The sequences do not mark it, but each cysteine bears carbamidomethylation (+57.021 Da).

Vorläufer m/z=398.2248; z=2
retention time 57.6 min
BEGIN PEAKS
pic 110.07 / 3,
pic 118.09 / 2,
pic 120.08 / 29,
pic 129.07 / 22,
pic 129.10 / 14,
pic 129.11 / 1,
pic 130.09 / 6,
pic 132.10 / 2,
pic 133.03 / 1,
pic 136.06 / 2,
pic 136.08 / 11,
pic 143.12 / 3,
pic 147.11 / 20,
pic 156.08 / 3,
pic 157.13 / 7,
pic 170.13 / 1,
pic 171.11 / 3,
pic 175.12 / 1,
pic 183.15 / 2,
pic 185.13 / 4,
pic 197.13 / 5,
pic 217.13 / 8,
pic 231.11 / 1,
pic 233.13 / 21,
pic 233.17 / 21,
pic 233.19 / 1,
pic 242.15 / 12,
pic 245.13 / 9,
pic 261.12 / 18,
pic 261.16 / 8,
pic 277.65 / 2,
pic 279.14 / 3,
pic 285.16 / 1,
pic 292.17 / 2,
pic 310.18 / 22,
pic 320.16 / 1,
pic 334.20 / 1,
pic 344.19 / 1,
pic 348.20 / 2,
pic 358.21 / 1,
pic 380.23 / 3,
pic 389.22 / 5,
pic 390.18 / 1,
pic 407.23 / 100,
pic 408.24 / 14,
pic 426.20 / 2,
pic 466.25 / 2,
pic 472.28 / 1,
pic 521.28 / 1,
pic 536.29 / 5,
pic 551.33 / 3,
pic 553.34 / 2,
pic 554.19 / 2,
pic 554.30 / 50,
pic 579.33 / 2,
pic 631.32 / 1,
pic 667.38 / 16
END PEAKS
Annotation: 407.23 is y3; 554.30 is y4; 120.08 is Imm-F; 129.07 is b2; 310.18 is y2; 233.13 is int PY-CO; 233.17 is int LF-CO; 147.11 is y1; 261.12 is int PY; 667.38 is y5; 129.10 is y1-H2O; 242.15 is b3; 136.08 is Imm-Y; 245.13 is int FP; 217.13 is int FP-CO; 261.16 is int LF; 157.13 is int AL-CO; 130.09 is y1-NH3; 536.29 is y4-H2O; 389.22 is b4; 185.13 is int AL; 292.17 is y2-H2O; 277.65 is y4^2; 334.20 is y5^2; 631.32 is b6-H2O; 521.28 is int LFPY
Likeliest peptide: GALFPYK
How sure: secure
Modifications: none
Theoretical neutral mass: 794.4327 Da
Precursor error: +3.0 ppm
Explained intensity: 85%
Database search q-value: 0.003
Measured neutral mass: 794.435 Da
Cleavage: one end was not made by the enzyme
Residues the ladder does not order: G1-A2

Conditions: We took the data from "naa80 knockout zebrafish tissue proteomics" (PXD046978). Sample source (organism): Danio rerio. Tissue lysis in NP-40 buffer, reduction/alkylation, protein aggregation capture on magnetic beads, trypsin/LysC digestion, C18 desalting; nanoLC 50 cm C18, 195 min gradient, Orbitrap Exploris 480 DDA Top15 HCD. Recorded for this sample: material: gut; genotype: wild type. Protein digestion was performed with trypsin. The instrument was Orbitrap Exploris 480, and the fragmentation method was HCD.